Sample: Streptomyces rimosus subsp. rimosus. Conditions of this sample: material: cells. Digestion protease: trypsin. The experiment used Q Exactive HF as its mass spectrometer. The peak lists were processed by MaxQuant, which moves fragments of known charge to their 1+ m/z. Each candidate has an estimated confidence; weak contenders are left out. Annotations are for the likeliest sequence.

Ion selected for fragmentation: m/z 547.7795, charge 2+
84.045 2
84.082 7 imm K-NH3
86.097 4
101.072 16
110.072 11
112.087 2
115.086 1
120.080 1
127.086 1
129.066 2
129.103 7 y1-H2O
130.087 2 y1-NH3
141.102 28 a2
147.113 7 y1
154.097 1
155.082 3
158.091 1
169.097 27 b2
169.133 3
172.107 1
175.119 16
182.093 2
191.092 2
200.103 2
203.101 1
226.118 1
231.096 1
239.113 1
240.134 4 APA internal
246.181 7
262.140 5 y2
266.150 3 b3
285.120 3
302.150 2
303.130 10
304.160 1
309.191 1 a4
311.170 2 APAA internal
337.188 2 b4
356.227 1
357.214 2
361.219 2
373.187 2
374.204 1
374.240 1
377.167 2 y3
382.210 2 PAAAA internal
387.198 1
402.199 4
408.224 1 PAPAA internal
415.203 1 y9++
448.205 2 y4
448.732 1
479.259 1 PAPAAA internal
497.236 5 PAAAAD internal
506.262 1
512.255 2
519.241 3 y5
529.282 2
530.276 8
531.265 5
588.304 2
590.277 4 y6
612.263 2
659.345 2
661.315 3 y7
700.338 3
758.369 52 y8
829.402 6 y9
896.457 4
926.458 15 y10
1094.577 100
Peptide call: PAPAPAAAADDK
Match confidence: almost certain, 99%
Chemical formula: C47H75N13O17
Intensity explained: 44%
Bonds covered: 10 of 11
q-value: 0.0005
Source protein: NADH dehydrogenase-like protein (SRIMR7_24625, A0ABY3Z4U6)
Observed mass: 1093.544 Da
Residues the ladder does not order: P1-A2